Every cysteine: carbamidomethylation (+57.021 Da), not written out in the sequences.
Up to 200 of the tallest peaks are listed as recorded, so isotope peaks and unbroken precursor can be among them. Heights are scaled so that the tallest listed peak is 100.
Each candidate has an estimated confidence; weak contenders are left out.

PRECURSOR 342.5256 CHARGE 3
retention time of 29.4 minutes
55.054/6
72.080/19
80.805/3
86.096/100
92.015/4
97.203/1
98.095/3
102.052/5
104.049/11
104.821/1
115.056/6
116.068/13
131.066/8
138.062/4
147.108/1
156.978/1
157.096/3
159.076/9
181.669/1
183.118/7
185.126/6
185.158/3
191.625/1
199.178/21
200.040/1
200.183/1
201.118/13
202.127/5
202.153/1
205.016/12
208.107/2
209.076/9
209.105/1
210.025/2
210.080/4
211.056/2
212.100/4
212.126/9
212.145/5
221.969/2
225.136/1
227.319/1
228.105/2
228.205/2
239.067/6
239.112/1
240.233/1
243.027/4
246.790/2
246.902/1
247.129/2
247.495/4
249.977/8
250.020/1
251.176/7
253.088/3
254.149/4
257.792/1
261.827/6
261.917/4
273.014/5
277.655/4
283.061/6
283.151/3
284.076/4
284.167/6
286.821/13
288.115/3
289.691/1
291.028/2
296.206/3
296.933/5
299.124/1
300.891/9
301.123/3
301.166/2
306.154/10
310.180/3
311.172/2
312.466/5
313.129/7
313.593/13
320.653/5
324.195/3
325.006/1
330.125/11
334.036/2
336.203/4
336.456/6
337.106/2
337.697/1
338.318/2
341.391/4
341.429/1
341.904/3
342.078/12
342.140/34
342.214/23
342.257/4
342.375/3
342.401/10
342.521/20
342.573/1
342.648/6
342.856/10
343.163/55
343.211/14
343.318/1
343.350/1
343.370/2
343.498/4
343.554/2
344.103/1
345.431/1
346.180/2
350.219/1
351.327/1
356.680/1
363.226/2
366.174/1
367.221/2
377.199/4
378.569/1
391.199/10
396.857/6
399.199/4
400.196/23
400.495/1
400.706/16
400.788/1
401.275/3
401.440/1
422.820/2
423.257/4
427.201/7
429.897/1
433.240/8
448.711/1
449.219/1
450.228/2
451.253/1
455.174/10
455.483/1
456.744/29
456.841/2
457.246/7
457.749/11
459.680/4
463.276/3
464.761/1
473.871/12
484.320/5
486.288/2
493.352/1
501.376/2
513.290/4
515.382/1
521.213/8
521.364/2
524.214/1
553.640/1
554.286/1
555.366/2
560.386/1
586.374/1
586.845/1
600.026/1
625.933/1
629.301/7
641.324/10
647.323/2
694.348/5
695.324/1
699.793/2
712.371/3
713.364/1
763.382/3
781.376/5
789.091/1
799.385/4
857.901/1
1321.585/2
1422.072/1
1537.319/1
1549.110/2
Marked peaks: {"284.167": "y2 +HK", "399.199": "y3 +D", "641.324": "y5 +EL", "712.371": "y6 +A", "356.680": "y6^2", "799.385": "y7 +S", "400.196": "y7^2", "456.744": "y8^2 +L", "694.348": "y6-H2O", "695.324": "y6-NH3", "781.376": "y7-H2O", "391.199": "y7-H2O^2", "199.178": "a2", "366.174": "int. LDH", "86.096": "Imm-L/I", "200.183": "a2 13C", "457.246": "y8^2 13C"}
Candidate: ILSAELDHK
Match probability: 0.95
Lower-ranked matches: -
Modifications: none; Chemical formula: C45H76N12O15; Mass error: -0.3 ppm; Cleavages seen: 6 of 8; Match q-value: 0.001

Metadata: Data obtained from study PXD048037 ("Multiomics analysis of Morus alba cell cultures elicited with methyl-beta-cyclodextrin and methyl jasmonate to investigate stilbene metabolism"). The sample derives from Morus alba. Morus alba cell suspension cultures were elicited with methyl-beta-cyclodextrin plus methyl jasmonate to study stilbene biosynthesis. Elicited and control cultures were sampled over a time course, and label-free proteomics was run at 24, 48 and 72 hours alongside RNA-seq used to reannotate the genome. The sample: material: suspension culture cells; extract: total protein, phenol extraction, tryptic digest. Proteolytic enzyme: trypsin. The instrument in this experiment was 6550 iFunnel Q-TOF LC/MS; ions were fragmented by CID.